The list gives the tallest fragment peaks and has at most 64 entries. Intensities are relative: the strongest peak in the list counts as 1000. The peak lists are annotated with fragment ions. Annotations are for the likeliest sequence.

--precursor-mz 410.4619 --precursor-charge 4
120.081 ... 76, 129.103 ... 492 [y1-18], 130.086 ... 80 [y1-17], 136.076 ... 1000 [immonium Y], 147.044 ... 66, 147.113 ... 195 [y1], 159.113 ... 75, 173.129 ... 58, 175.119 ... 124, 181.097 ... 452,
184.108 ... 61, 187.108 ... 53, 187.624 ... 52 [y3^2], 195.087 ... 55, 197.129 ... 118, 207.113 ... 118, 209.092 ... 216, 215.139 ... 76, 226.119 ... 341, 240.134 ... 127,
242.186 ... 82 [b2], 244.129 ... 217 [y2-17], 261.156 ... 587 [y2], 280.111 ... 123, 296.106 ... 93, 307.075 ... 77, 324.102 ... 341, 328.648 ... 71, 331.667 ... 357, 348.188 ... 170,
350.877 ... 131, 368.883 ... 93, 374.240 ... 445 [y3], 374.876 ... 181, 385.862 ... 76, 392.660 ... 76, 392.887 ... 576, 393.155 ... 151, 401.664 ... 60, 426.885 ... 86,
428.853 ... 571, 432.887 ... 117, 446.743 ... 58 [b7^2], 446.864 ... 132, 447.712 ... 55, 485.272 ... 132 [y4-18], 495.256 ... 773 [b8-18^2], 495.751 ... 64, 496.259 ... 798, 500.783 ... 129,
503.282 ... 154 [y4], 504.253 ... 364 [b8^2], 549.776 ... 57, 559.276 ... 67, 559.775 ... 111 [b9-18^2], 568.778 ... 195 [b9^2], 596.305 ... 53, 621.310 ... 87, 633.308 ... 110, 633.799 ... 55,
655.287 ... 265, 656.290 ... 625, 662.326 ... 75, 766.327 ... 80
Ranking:
  IKEKYTEDEELNK (very high, 99%)
Calculated monoisotopic mass: 1637.8148 Da | Mass error: +2.2 ppm | Explained intensity: 38% | Bonds covered: 7 of 12 | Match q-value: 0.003

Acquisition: Sample species: Mytilus galloprovincialis. Sample conditions: material: digestive gland. The digesting enzyme was trypsin. Acquisition instrument: LTQ Orbitrap Velos.